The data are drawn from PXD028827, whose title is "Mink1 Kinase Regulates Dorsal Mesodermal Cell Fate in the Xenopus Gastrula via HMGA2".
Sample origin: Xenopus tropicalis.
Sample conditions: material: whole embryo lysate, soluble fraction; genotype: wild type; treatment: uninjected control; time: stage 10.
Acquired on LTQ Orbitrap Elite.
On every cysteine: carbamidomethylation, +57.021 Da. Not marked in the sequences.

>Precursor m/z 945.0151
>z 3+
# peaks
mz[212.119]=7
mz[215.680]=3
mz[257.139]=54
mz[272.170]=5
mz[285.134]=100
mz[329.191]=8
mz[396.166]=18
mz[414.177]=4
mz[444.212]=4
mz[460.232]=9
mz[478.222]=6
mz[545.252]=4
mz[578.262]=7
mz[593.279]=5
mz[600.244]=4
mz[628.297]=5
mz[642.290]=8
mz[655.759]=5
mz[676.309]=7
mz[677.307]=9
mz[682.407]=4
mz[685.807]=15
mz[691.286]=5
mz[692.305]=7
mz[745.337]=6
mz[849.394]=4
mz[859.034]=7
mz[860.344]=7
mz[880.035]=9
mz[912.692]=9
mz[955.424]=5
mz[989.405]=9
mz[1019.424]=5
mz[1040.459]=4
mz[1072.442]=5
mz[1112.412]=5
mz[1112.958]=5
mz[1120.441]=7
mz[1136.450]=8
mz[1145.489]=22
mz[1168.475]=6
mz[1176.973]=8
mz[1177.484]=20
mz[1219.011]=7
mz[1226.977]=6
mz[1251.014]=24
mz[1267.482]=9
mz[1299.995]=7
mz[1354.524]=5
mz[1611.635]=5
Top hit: HFESTGRAS[Phospho]AEGASMM[Oxidation]EDS[Phospho]SEMGPR (confidence 30%); or HFES[Phospho]TGRASAEGASMM[Oxidation]EDS[Phospho]SEMGPR (confidence 25%); or HFES[Phospho]TGRASAEGASM[Oxidation]MEDS[Phospho]SEMGPR (confidence 25%); or HFEST[Phospho]GRASAEGASMM[Oxidation]EDS[Phospho]SEMGPR (confidence 10%)
Identified fragments for the first candidate:
ion	m/z
a2	257.14
y2	272.17
b2	285.13
y3	329.19
b3-H2O	396.17
b3	414.18
y4	460.23
b9-H3PO4²⁺	478.22
b11-H3PO4²⁺	578.26
b13-H3PO4²⁺	642.29
b12²⁺	655.76
y6	676.31
b14-H3PO4²⁺	685.81
b13²⁺	691.29
y7-H3PO4	745.34
y8-H3PO4	860.34
b9-H3PO4	955.42
y9-H3PO4	989.41
y11-H3PO4	1267.48